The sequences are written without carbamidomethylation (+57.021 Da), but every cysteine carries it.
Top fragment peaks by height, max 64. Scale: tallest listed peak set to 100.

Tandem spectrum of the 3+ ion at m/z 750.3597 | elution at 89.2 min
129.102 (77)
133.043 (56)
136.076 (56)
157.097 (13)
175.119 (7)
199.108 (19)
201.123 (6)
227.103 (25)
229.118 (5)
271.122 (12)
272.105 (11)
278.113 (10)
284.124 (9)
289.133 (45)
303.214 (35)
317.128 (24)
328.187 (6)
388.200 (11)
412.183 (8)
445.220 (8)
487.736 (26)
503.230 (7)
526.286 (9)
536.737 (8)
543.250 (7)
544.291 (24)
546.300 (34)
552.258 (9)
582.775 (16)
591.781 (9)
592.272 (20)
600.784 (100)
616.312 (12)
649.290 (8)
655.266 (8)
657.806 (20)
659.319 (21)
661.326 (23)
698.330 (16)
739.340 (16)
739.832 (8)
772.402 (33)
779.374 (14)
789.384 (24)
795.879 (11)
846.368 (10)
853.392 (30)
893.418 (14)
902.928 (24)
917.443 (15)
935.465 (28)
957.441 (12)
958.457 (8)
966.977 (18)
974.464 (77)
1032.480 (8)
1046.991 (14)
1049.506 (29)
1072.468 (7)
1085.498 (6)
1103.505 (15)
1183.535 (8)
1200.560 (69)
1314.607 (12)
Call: GVCKVDLYNPEGQQDQDRK - 99%
Mods: only the fixed ones; Chemical formula: C93H149N29O34S; Error: +1.3 ppm
Annotation: 129.102 -> a2, 133.043 -> immonium C(cam), 136.076 -> immonium Y, 157.097 -> b2, 199.108 -> int PE-CO, 201.123 -> int DL-CO, 227.103 -> int PE, 229.118 -> int DL, 278.113 -> int YN, 284.124 -> int PEG, 289.133 -> a3, 303.214 -> y2, 317.128 -> b3, 328.187 -> int VDL, 388.200 -> int VCK, 412.183 -> int PEGQ, 445.220 -> b4, 487.736 -> y8(2+), 503.230 -> int CKVD, 526.286 -> b5-H2O, 543.250 -> y9-H2O(2+), 544.291 -> b5, 546.300 -> y4, 552.258 -> y9(2+), 591.781 -> y10-H2O(2+), 592.272 -> y10-NH3(2+), 600.784 -> y10(2+), 649.290 -> y11-NH3(2+), 655.266 -> int PEGQQD, 657.806 -> y11(2+), 659.319 -> b6, 661.326 -> y5, 698.330 -> y17(3+), 739.340 -> y12(2+), 772.402 -> b7, 789.384 -> y6, 795.879 -> y13(2+), 853.392 -> y14(2+), 902.928 -> y15(2+), 917.443 -> y7, 935.465 -> b8, 957.441 -> y8-NH3, 958.457 -> y16-NH3(2+), 966.977 -> y16(2+), 974.464 -> y8, 1032.480 -> b9-NH3, 1046.991 -> y17(2+), 1049.506 -> b9, 1085.498 -> y9-H2O, 1103.505 -> y9, 1183.535 -> y10-NH3, 1200.560 -> y10, 1314.607 -> y11

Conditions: Species sampled: Homo sapiens. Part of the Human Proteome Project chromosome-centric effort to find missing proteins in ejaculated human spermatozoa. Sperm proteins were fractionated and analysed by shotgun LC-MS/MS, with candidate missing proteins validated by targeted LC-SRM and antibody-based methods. Conditions of this sample: material: ejaculated spermatozoa. Peptides were produced with trypsin as the protease. Peptides were fragmented with HCD.